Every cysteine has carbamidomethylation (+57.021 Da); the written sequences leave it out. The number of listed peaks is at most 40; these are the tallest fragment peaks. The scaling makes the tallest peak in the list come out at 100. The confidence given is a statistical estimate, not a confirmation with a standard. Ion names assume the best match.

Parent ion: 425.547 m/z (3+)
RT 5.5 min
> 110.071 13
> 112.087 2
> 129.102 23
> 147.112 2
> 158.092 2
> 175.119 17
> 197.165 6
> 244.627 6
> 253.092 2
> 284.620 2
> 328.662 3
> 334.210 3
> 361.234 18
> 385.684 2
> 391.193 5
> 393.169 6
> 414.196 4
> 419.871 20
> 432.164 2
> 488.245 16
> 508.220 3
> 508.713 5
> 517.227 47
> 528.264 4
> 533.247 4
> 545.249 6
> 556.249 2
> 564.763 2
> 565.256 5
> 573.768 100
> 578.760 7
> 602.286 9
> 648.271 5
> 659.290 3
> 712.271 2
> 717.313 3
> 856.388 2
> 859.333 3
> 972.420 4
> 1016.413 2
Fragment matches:
mz,ion
573.768,y9++
517.227,y8++
419.871,parent-NH3+++
175.119,y1+
488.245,y4+
602.286,y5+
545.249,internal LCRD
244.627,y4++
565.256,y9-NH3++
508.713,y8-NH3++
391.193,y3+
717.313,y6+
328.662,b5-NH3++
508.220,y8-H2O++
564.763,y9-H2O++
856.388,y7-NH3+
432.164,internal CRD
385.684,b6-NH3++
112.087,immonium R-NH3
1016.413,y8-NH3+
158.092,y1-NH3+
Top hit: KLCRDNPSER (0.99)
Molecular formula: C50H87N19O18S | From protein: cGMP-dependent protein kinase 1 (PRKG1, Q13976) | Residues: 593-602 | Taxon: Homo sapiens | Observed mass: 1273.619 Da | Order not shown by the fragments: C3-R4, S8-E9

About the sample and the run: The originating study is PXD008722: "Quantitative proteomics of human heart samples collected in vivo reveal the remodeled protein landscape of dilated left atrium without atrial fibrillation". Sample organism: Homo sapiens. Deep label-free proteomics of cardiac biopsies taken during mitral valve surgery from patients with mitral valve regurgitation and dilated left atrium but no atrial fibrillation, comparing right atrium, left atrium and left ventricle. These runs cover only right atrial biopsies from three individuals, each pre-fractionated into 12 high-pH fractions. Sample conditions: material: right atrium biopsy; clinical group: mitral valve regurgitation; fraction: 8. Protein cleavage by trypsin. Acquisition: HCD on Q Exactive.